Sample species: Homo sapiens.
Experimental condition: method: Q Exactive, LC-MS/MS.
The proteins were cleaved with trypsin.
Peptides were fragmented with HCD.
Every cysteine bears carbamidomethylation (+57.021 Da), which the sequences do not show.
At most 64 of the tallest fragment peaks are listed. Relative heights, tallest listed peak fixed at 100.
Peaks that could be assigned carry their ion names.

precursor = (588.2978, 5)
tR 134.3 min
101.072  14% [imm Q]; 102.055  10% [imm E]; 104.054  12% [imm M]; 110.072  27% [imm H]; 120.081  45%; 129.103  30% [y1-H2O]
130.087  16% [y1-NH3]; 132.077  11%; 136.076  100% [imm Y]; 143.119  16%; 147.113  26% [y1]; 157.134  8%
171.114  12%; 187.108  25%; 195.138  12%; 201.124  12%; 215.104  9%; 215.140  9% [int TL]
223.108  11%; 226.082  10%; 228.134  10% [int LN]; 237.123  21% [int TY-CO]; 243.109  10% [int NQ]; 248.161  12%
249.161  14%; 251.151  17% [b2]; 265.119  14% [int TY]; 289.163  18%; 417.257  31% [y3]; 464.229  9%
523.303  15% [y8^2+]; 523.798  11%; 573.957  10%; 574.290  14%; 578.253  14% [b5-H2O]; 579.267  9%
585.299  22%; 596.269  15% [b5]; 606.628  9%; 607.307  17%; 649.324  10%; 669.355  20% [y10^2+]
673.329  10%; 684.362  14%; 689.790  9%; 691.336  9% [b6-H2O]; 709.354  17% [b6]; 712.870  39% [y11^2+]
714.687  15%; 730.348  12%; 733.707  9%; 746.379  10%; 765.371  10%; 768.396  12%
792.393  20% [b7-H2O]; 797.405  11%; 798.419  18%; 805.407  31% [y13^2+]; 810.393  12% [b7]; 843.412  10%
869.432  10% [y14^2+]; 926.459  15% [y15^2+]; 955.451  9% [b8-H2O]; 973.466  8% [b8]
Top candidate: LHDETLTYLNQGQSYEIRMLDNRK
Assignment confidence: firm
Modified residues: none
Elemental formula: C126H201N37O42S
Calculated mass: 2936.4451 Da
Intensity explained: 55%
Backbone bonds with an ion: 13 of 23